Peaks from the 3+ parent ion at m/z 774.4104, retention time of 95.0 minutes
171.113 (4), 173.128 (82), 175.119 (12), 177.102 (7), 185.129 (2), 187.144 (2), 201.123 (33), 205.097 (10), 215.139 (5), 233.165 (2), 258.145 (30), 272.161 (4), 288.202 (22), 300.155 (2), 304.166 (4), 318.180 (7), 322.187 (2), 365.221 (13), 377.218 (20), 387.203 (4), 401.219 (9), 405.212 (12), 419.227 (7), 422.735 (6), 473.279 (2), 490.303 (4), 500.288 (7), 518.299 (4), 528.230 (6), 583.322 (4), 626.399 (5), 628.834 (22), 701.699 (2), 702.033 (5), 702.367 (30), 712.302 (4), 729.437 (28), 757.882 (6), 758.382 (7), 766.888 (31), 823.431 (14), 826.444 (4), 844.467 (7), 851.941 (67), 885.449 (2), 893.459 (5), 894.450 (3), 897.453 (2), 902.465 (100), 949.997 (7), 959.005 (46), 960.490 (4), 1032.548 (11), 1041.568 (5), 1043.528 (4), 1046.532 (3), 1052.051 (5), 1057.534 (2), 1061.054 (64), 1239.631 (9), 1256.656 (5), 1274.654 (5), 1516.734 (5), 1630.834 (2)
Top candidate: TVGFLTGIEFPVSEN[Deamidated]GRVELR [0.99]
Modified residues: deamidation on N15 | Monoisotopic mass: 2320.2063 Da | Share of listed intensity explained: 91% | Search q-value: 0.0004 | Stretches of unproven order: T1-V2, P11-E14, G16-E19
Assignments: 171.11 (internal GI) | 173.13 (a2) | 175.12 (y1) | 177.10 (internal GF-28) | 187.14 (internal LT-28) | 201.12 (b2) | 205.10 (internal GF) | 215.14 (internal LT) | 258.15 (b3) | 272.16 (internal LTG) | 288.20 (y2) | 300.16 (internal GIE) | 304.17 (internal VGF) | 318.18 (internal GFL) | 365.22 (y6^2+) | 377.22 (a4) | 387.20 (b4-18) | 405.21 (b4) | 419.23 (internal GFLT) | 422.74 (y7^2+) | 490.30 (a5) | 500.29 (b5-18) | 518.30 (b5) | 528.23 (internal PVSEN[Deamidated]) | 628.83 (y11^2+) | 702.37 (y12^2+) | 729.44 (y6) | 757.88 (y13-18^2+) | 758.38 (y13-17^2+) | 766.89 (y13^2+) | 823.43 (y14^2+) | 844.47 (y7) | 851.94 (y15^2+) | 893.46 (y16-18^2+) | 894.45 (b17-18^2+) | 902.47 (y16^2+) | 950.00 (y17-18^2+) | 959.01 (y17^2+) | 1032.55 (y18^2+) | 1052.05 (y19-18^2+) | 1061.05 (y19^2+) | 1239.63 (y11-17) | 1256.66 (y11)

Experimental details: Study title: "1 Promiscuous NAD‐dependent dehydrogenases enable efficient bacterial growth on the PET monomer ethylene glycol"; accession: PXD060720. The sample was obtained from Paracoccus denitrificans SD1. Recorded for this sample: material: cells. Proteins were digested with trypsin. Run on Orbitrap Exploris 480, fragmented with HCD.